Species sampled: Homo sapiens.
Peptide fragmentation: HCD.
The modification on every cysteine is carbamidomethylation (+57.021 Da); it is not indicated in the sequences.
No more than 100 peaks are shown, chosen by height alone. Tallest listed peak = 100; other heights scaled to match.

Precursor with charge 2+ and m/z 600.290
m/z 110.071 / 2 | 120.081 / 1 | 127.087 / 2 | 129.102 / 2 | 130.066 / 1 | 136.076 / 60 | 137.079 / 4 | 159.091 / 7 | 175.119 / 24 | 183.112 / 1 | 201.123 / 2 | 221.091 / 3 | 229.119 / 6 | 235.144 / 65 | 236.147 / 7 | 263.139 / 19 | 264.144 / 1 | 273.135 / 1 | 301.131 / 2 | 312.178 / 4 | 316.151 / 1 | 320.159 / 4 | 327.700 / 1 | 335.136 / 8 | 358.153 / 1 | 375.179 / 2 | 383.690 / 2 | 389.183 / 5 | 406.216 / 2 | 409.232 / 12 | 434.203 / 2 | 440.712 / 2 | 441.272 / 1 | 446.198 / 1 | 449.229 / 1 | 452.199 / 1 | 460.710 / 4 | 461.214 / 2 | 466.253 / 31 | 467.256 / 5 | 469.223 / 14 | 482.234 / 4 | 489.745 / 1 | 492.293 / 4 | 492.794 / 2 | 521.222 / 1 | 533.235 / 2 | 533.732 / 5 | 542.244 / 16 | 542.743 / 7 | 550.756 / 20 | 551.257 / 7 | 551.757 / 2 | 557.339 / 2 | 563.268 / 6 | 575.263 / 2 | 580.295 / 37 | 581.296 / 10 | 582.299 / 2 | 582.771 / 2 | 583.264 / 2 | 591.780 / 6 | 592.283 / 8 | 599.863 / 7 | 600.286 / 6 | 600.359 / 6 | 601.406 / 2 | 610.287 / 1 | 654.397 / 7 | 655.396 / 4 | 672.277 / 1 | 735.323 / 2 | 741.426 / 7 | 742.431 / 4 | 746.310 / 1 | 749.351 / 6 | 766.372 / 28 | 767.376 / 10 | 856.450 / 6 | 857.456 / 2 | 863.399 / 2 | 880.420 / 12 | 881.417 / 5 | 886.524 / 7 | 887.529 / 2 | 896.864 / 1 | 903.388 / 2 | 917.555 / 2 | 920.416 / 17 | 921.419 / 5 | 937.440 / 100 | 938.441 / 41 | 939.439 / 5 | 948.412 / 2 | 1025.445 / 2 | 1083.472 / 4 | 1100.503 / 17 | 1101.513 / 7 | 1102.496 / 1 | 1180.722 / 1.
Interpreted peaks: 175.119 y1 +R, 312.178 y2 +H, 409.232 y3 +P, 466.253 y4 +G, 580.295 y5 +N, 766.372 y6 +W, 383.690 y6²⁺, 880.420 y7 +N, 440.712 y7²⁺, 937.440 y8 +G, 469.223 y8²⁺, 1100.503 y9 +Y, 550.756 y9²⁺, 263.139 b2 +VY, 320.159 b3 +G, 434.203 b4 +N, 449.229 y4-NH3, 563.268 y5-NH3, 749.351 y6-NH3, 375.179 y6-NH3²⁺, 863.399 y7-NH3, 920.416 y8-NH3, 460.710 y8-NH3²⁺, 1083.472 y9-NH3, 542.244 y9-NH3²⁺, 235.144 a2, 591.780 precursor-NH3²⁺, 600.286 precursor²⁺, 221.091 internal YG, 273.135 internal NW-CO, 301.131 internal NW, 335.136 internal YGN, 358.153 internal GNW, 110.071 immonium H, 136.076 immonium Y, 159.091 immonium W, 137.079 immonium Y+i, 236.147 a2+i, 264.144 b2+i, 461.214 y8-NH3²⁺+i, 467.256 y4+i, 542.743 y9-NH3²⁺+i, 551.257 y9²⁺+i, 551.757 y9²⁺+2i, 581.296 y5+i, 582.299 y5+2i, 592.283 precursor-NH3²⁺+i, 767.376 y6+i, 881.417 y7+i, 921.419 y8-NH3+i, 938.441 y8+i, 939.439 y8+2i, 1101.513 y9+i
Top hit: VYGNWNGPHR - secure
Chemical formula: C54H74N18O14
Theoretical neutral mass: 1198.5632 Da
Organism: Homo sapiens
Measured neutral mass: 1198.565 Da
Order not shown by the fragments: none